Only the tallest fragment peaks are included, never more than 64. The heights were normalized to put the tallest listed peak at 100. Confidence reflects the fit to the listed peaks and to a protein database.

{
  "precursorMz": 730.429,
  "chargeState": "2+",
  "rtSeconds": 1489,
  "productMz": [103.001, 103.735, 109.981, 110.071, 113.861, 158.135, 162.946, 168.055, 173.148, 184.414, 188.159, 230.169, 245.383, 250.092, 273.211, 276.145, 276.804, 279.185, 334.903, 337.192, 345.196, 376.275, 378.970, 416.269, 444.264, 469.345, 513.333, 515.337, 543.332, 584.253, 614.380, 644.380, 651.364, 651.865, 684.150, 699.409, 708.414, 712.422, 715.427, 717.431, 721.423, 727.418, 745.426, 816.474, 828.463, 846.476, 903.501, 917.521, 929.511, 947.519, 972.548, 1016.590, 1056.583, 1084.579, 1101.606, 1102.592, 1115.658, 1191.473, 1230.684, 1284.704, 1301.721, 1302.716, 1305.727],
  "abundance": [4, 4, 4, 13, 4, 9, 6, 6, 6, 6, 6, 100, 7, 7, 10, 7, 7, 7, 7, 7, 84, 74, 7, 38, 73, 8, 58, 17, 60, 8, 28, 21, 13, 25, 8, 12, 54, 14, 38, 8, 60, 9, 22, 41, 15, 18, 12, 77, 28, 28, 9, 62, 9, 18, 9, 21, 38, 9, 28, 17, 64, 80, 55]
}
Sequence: (tmt)-DVVTTTTHK(tmt)
Confidence: very strong
PTMs: a TMT 6/10/11-plex tag on the N-terminus and a TMT 6/10/11-plex tag on K9; Molecular formula: C58[13C]8H112N14[15N]2O20; Explained intensity: 65%; Species: Felis catus; Termini: one end was not made by the enzyme; Residues the ladder does not order: none
Peak annotations: Imm-H (110.071); tag ion (230.169); b1+ (345.196); y1+ (376.275); a2+ (416.269); b2+ (444.264); y2+ (513.333); a3+ (515.337); b3+ (543.332); y3+ (614.380); b4+ (644.380); y4+ (715.427); a5+ (717.431); prec-H2O++ (721.423); b5-H2O+ (727.418); b5+ (745.426); y5+ (816.474); b6-H2O+ (828.463); b6+ (846.476); y6+ (917.521); b7-H2O+ (929.511); b7+ (947.519); y7+ (1016.590); a8+ (1056.583); b8+ (1084.579); y8+ (1115.658)

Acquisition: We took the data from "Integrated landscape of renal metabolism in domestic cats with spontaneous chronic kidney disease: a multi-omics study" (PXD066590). Source species: Felis catus. Sample details: material: kidney cortex. Proteins were subjected to digestion with trypsin. The mass spectrometer was Orbitrap Fusion Lumos.